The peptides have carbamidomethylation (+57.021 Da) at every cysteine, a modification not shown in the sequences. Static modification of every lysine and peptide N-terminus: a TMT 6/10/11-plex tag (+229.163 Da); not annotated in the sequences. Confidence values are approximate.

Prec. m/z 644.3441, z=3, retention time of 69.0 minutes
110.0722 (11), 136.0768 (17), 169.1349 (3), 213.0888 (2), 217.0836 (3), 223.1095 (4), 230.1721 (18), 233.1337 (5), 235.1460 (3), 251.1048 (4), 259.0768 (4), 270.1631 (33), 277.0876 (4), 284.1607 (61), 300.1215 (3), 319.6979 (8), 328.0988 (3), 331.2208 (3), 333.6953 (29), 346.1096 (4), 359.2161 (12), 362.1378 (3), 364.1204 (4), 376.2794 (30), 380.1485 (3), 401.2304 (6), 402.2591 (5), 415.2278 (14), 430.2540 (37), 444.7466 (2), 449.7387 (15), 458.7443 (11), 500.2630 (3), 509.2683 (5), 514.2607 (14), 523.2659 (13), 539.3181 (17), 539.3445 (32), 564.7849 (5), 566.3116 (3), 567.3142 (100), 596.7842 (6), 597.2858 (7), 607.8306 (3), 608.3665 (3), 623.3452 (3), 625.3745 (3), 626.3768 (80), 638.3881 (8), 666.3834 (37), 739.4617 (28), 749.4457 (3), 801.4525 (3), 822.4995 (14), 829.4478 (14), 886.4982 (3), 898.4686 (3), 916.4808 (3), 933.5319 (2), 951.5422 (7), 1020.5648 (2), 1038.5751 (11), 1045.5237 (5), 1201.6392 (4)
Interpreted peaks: y1 (376.2794); y2 (539.3445); y3 (626.3768); y4 (739.4617); y5 (886.4982); b1 (359.2161); b2 (430.2540); b3 (567.3142); b3 2+ (284.1607); b4 (666.3834); b4 2+ (333.6953); b5 (829.4478); b5 2+ (415.2278); b6 (916.4808); b6 2+ (458.7443); b7 (1045.5237); b7 2+ (523.2659); b8 2+ (596.7842); y3-H2O (608.3665); y5-CH4SO (822.4995); y6-CH4SO (951.5422); y7-CH4SO (1038.5751); y8-CH4SO (1201.6392); b6-H2O (898.4686); b6-H2O 2+ (449.7387); b7-H2O 2+ (514.2607); a1 (331.2208); a2 (402.2591); a3 (539.3181); a4 (638.3881); a5 (801.4525); int SE (217.0836); int YS-CO (223.1095); int YS (251.1048); int EM[Oxidation]-H2O (259.0768); int EM[Oxidation] (277.0876); int SEM[Oxidation]-H2O (346.1096); int YSE-H2O (362.1378); int SEM[Oxidation] (364.1204); int YSE (380.1485); H immonium (110.0722); Y immonium (136.0768); whole tag (230.1721); b8 2+ 13C (597.2858)
Sequence: EAHVYSEM[Oxidation]ISYK (prob. 99%)
Modifications: oxidation on M8
Elemental formula: C81[13C]8H137N17[15N]2O26S
Calculated mass: 1929.9912 Da
Error: +10.0 ppm
Matched intensity: 88%
Bonds covered: 11 of 11
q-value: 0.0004
Protein: GMP synthase [glutamine-hydrolyzing] (guaA, B8FNW7)
Location: 25-36
Taxon: Desulfitobacterium hafniense
Measured neutral mass: 1930.010 Da

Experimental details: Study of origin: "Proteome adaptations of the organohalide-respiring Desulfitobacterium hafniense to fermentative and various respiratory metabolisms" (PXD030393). The sample was taken from Desulfitobacterium hafniense DCB-2. The digesting enzyme was trypsin. Recorded with HCD fragmentation (instrument: Orbitrap Fusion Lumos).